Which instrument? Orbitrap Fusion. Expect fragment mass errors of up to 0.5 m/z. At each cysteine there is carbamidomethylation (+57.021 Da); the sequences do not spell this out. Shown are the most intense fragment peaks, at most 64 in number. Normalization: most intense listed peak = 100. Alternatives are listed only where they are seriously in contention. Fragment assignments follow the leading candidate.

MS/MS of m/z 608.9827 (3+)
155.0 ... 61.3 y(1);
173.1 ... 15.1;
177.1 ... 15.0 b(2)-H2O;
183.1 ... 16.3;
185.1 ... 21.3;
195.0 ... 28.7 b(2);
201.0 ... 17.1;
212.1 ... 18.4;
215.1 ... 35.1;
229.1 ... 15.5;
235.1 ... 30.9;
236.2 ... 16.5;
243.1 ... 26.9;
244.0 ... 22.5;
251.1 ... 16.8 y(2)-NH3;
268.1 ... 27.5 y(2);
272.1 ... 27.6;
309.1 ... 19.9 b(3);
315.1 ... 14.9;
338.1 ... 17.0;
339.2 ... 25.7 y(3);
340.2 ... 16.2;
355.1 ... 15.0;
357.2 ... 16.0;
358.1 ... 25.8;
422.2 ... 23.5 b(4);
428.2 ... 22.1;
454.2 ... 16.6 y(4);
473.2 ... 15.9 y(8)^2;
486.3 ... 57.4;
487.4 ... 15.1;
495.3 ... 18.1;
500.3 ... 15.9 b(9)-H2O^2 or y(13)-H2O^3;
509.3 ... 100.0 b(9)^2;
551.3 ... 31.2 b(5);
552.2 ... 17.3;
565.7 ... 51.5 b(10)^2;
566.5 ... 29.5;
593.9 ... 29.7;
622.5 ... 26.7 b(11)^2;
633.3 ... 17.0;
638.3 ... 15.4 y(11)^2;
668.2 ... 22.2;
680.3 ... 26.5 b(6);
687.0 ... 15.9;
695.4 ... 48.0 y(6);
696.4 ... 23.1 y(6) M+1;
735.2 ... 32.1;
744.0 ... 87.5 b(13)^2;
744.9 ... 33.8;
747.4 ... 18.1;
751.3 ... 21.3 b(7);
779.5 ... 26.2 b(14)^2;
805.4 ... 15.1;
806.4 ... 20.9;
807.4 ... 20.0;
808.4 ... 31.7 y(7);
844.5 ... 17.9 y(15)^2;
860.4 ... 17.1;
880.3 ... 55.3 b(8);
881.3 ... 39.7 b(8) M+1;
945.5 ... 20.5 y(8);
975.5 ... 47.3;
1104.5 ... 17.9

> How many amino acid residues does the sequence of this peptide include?
Residues: 16.

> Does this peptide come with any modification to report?
Affirmative: a heavy SILAC label on K16.

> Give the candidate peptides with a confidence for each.
1. HGNLEEAEHLLQDAIK[+8.0142]	very strong, 99%